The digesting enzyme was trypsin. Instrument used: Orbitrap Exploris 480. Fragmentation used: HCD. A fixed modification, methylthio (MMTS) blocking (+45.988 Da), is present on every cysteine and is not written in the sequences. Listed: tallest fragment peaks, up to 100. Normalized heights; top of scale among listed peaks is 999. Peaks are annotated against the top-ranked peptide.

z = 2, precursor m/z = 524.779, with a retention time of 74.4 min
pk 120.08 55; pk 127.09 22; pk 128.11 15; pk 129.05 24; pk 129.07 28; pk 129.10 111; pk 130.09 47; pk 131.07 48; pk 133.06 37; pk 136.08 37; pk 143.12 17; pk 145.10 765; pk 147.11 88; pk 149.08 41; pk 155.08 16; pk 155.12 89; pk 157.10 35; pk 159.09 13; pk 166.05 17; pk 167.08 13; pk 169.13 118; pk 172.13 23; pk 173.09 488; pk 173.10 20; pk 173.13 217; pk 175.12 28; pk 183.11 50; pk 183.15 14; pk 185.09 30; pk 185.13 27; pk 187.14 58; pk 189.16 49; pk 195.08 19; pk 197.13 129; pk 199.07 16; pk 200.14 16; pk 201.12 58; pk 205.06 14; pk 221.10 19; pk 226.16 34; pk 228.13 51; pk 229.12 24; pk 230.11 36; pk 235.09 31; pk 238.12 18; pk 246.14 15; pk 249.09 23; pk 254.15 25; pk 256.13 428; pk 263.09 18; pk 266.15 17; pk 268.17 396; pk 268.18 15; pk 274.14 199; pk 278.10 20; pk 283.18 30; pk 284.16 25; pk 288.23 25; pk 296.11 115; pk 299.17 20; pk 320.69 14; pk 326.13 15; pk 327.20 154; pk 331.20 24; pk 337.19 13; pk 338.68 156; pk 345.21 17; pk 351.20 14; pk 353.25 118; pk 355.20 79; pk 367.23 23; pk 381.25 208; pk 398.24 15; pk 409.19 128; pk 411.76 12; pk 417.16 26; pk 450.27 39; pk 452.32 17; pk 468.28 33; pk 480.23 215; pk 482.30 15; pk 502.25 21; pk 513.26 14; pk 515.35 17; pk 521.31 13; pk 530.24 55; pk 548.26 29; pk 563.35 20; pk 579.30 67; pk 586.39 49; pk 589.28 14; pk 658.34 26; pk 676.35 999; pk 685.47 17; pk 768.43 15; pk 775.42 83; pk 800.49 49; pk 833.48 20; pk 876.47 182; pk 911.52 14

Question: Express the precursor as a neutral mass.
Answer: With 1.00728 as the proton mass, (m/z − 1.00728) × 2 = 1047.543 Da.

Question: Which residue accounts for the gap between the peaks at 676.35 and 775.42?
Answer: Gap 99.07: valine (V), residue mass 99.07.

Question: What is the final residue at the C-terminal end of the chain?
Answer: K, lysine.

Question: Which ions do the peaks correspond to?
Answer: {"y1-H2O": 129.10, "y1-NH3": 130.09, "a2": 145.10, "y1": 147.11, "b2-H2O": 155.08, "internal VP-CO": 169.13, "b2": 173.09, "internal TV-CO": 173.13, "internal TV-H2O": 183.11, "internal AL": 185.13, "internal VP": 197.13, "internal TV": 201.12, "internal LC-CO": 235.09, "a3": 246.14, "b3-H2O": 256.13, "internal LC": 263.09, "internal PVA": 268.17, "b3": 274.14, "y2-H2O": 278.10, "y2": 296.11, "y6(2+)": 338.68, "b4-H2O": 355.20, "internal VPVA": 367.23, "internal PVAL": 381.25, "y3": 409.19, "y4": 480.23, "internal PVALC": 530.24, "y5": 579.30, "y6": 676.35, "y7": 775.42, "y8": 876.47}

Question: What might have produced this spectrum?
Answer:
1. TATVPVALCK | confident, 99%

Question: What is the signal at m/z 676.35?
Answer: You are looking at y6 at m/z 676.35, which corresponds to the last 6 residues (PVALCK), charge 1+.